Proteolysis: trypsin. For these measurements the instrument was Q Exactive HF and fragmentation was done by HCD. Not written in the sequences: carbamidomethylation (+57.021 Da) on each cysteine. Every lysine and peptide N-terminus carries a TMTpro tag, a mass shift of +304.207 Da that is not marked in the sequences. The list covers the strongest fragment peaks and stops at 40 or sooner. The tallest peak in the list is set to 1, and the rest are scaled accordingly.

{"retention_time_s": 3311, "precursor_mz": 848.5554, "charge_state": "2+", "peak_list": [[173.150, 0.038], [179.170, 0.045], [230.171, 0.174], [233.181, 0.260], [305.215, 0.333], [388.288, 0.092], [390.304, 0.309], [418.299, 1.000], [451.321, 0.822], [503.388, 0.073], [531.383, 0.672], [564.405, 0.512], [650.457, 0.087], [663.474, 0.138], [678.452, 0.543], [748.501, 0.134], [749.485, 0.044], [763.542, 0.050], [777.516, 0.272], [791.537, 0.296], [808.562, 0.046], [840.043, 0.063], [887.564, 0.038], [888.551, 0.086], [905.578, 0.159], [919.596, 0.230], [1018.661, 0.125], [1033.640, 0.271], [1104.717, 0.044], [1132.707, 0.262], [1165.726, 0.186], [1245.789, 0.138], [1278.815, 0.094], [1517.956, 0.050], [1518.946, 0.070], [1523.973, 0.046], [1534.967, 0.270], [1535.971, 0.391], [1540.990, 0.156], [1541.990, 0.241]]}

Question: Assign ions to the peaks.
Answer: 305.215 (intact tag), 390.304 (a1), 418.299 (b1), 451.321 (y1), 503.388 (a2), 531.383 (b2), 564.405 (y2), 650.457 (a3), 663.474 (y3), 678.452 (b3), 763.542 (a4), 777.516 (y4), 791.537 (b4), 840.043 (precursor-NH3²⁺), 888.551 (y5-NH3), 905.578 (y5), 919.596 (b5), 1018.661 (y6), 1033.640 (b6), 1104.717 (a7), 1132.707 (b7), 1165.726 (y7), 1245.789 (b8), 1278.815 (y8)

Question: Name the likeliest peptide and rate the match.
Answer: LIFLQNVIK
Chance of being right: 99%
Close rivals: n/a

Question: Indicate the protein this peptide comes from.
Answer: Integrator complex subunit 6 (INTS6, Q9UL03), residues 845 to 853.

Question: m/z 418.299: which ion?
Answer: The peak at m/z 418.299 is the ion b1, which here means the first residue (L), charge 1+.

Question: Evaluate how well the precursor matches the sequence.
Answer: Computed m/z 848.5545, giving +1.1 ppm error.

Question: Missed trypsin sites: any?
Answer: Zero missed sites.